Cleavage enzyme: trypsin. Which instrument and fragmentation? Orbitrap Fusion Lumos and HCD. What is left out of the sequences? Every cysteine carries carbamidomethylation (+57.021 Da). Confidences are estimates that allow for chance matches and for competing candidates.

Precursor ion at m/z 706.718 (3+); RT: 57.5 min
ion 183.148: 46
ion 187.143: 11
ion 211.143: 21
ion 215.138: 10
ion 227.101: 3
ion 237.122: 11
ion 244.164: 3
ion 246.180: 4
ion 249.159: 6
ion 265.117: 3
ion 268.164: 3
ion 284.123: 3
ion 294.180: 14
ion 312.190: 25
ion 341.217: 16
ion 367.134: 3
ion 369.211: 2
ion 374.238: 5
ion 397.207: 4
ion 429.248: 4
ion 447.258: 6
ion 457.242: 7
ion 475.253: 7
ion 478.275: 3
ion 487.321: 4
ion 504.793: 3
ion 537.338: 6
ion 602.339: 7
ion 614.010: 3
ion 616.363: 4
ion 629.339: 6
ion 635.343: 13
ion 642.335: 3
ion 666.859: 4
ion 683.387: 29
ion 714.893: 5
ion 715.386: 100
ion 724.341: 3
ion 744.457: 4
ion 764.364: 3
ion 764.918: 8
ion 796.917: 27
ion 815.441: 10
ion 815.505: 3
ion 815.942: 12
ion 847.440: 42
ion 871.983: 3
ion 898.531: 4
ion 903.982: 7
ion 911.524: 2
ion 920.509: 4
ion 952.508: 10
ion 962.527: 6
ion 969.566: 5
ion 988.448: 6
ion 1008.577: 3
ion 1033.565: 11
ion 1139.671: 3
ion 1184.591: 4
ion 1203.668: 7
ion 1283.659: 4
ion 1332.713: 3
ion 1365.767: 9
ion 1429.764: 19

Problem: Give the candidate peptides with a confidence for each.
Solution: LTPITYPQ(+0.98)GLAM(+15.99)AKEIGAVK
Probability: 99%

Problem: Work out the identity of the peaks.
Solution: 183.148 (internal PI-CO); 187.143 (a2); 211.143 (internal PI); 215.138 (b2); 227.101 (internal PQ(+0.98)); 237.122 (internal TY-CO); 244.164 (y5++); 246.180 (y2); 265.117 (internal TY); 284.123 (internal PQ(+0.98)G); 294.180 (b3-H2O); 312.190 (b3); 341.217 (internal IGAV); 374.238 (y4); 397.207 (internal PQ(+0.98)GL); 475.253 (internal PITY); 487.321 (y5); 602.339 (y12++); 616.363 (y6); 635.343 (y18+++); 666.859 (y13++); 683.387 (y14-CH4SO++); 715.386 (y14++); 744.457 (y7); 764.918 (y15-CH4SO++); 796.917 (y15++); 815.441 (y16-CH4SO++); 815.942 (y16-CH4SO++ isotope); 847.440 (y16++); 871.983 (y17-CH4SO++); 898.531 (y9-CH4SO); 903.982 (y17++); 920.509 (y18-CH4SO++); 952.508 (y18++); 962.527 (y9); 969.566 (y10-CH4SO); 1033.565 (y10); 1139.671 (y12-CH4SO); 1203.668 (y12); 1332.713 (y13); 1365.767 (y14-CH4SO); 1429.764 (y14)